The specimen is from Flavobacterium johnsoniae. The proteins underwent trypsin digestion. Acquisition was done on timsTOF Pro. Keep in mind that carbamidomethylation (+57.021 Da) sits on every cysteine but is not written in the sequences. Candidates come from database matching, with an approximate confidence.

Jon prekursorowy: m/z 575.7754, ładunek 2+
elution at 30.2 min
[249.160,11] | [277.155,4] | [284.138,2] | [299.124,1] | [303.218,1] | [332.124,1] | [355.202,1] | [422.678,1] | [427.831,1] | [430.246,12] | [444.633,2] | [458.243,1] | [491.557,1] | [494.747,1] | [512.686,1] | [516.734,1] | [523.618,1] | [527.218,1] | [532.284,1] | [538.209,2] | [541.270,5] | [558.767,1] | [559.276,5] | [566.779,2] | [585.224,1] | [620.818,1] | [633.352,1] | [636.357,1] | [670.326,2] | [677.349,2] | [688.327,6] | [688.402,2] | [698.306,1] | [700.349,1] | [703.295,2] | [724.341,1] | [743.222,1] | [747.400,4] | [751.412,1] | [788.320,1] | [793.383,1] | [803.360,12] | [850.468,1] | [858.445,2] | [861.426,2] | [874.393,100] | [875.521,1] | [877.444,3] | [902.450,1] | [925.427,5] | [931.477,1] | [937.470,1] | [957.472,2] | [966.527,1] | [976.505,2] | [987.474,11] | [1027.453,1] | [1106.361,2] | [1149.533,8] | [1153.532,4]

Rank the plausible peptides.
YLADEEPWK
ID confidence: confident, 99%

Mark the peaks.
430.246 -> y3+ | 688.327 -> y5+ | 803.360 -> y6+ | 874.393 -> y7+ | 987.474 -> y8+ | 277.155 -> b2+ | 541.270 -> y4-H2O+ | 670.326 -> y5-H2O+ | 703.295 -> b6-H2O+ | 249.160 -> a2+ | 566.779 -> prec-H2O++ | 284.138 -> internal PW

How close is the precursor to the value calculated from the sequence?
Calculated m/z: 575.7744; error: +1.7 ppm.

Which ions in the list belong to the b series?
b2.